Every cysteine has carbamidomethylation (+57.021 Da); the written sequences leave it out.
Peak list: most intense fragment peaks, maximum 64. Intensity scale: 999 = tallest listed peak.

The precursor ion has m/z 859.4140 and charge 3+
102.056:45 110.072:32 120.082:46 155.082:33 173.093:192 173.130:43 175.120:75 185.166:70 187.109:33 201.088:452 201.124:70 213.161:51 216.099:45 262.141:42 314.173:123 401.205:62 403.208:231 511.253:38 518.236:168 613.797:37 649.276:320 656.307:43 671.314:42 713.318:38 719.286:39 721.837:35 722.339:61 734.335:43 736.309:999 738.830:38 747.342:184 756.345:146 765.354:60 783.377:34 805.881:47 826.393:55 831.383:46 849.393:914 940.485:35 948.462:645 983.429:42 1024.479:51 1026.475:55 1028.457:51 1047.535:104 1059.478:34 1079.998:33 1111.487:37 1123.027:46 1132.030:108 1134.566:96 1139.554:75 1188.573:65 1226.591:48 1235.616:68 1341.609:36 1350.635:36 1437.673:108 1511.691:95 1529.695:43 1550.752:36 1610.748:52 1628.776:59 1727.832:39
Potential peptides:
* AELSQMQTHISDTSVVLSMDNNR (99%)
Chemical formula: C104H174N32O40S2 | Calculated monoisotopic mass: 2575.2007 Da | Matched intensity: 90%
Interpreted peaks:
| m/z | ion |
|---|---|
| 175.120 | y1 |
| 403.208 | y3 |
| 518.236 | y4 |
| 649.276 | y5 |
| 736.309 | y6 |
| 849.393 | y7 |
| 948.462 | y8 |
| 1047.535 | y9 |
| 1134.566 | y10 |
| 1235.616 | y11 |
| 1350.635 | y12 |
| 1437.673 | y13 |
| 1550.752 | y14 |
| 1024.479 | y18 2+ |
| 1132.030 | y20 2+ |
| 1188.573 | y21 2+ |
| 201.088 | b2 |
| 314.173 | b3 |
| 401.205 | b4 |
| 1026.475 | b9 |
| 1139.554 | b10 |
| 1226.591 | b11 |
| 613.797 | b11 2+ |
| 1341.609 | b12 |
| 671.314 | b12 2+ |
| 721.837 | b13 2+ |
| 1529.695 | b14 |
| 765.354 | b14 2+ |
| 1628.776 | b15 |
| 1727.832 | b16 |
| 719.286 | y6-NH3 |
| 831.383 | y7-H2O |
| 1079.998 | y19-NH3 2+ |
| 1123.027 | y20-H2O 2+ |
| 511.253 | b5-H2O |
| 713.318 | b13-NH3 2+ |
| 1511.691 | b14-H2O |
| 756.345 | b14-H2O 2+ |
| 1610.748 | b15-H2O |
| 805.881 | b15-H2O 2+ |
| 173.093 | a2 |
| 173.130 | int LS-CO |
| 185.166 | int VL-CO |
| 187.109 | int SV |
| 201.124 | int LS |
| 213.161 | int VL |
| 216.099 | int SQ |
| 102.056 | imm E |
| 110.072 | imm H |
| 722.339 | b13 2+ 13C |

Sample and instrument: The sample was obtained from Homo sapiens. Sample conditions: material: saliva; clinical group: healthy. Fragmented using HCD.